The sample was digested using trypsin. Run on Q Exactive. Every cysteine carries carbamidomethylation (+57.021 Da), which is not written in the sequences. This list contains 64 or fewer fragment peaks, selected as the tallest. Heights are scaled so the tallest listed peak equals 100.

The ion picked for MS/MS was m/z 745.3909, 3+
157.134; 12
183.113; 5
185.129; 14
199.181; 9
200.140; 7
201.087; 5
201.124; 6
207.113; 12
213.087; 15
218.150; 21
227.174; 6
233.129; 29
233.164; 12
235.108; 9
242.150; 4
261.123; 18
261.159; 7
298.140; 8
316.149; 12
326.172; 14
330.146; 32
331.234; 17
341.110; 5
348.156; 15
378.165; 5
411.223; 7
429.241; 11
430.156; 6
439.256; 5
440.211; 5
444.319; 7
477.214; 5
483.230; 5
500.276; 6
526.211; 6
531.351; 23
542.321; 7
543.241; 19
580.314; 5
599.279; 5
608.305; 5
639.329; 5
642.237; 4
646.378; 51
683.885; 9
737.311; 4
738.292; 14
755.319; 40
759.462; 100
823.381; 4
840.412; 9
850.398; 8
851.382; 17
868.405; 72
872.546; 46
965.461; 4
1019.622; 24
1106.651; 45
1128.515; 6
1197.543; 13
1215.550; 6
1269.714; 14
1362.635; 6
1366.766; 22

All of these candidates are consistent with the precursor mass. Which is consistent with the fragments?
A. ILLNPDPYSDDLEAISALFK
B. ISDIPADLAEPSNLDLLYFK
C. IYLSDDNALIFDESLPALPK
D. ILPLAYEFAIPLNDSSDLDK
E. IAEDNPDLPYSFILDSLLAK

Selected: E, IAEDNPDLPYSFILDSLLAK. The number of matched b and y ions is 3 for A, 3 for B, 0 for C, 1 for D and 20 for E.

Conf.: firm
Matched peaks: 218.15 -> y2; 331.23 -> y3; 444.32 -> y4; 531.35 -> y5; 646.38 -> y6; 759.46 -> y7; 872.55 -> y8; 1019.62 -> y9; 1106.65 -> y10; 1269.71 -> y11; 1366.77 -> y12; 683.89 -> y12 2+; 185.13 -> b2; 543.24 -> b5; 755.32 -> b7; 868.41 -> b8; 965.46 -> b9; 1128.52 -> b10; 1215.55 -> b11; 1362.64 -> b12; 200.14 -> y2-H2O; 201.12 -> y2-NH3; 526.21 -> b5-NH3; 737.31 -> b7-H2O; 738.29 -> b7-NH3; 850.40 -> b8-H2O; 851.38 -> b8-NH3; 1197.54 -> b11-H2O; 157.13 -> a2; 840.41 -> a8; 199.18 -> internal IL-CO; 201.09 -> internal AE; 207.11 -> internal SF-CO; 213.09 -> internal PD; 227.17 -> internal IL; 233.13 -> internal PY-CO; 233.16 -> internal FI-CO; 235.11 -> internal SF; 261.12 -> internal PY; 261.16 -> internal FI; 298.14 -> internal LDS-H2O; 316.15 -> internal LDS; 326.17 -> internal PDL; 330.15 -> internal PYS-H2O; 348.16 -> internal PYS; 429.24 -> internal ILDS; 430.16 -> internal AEDN; 440.21 -> internal NPDL; 608.31 -> internal PYSFI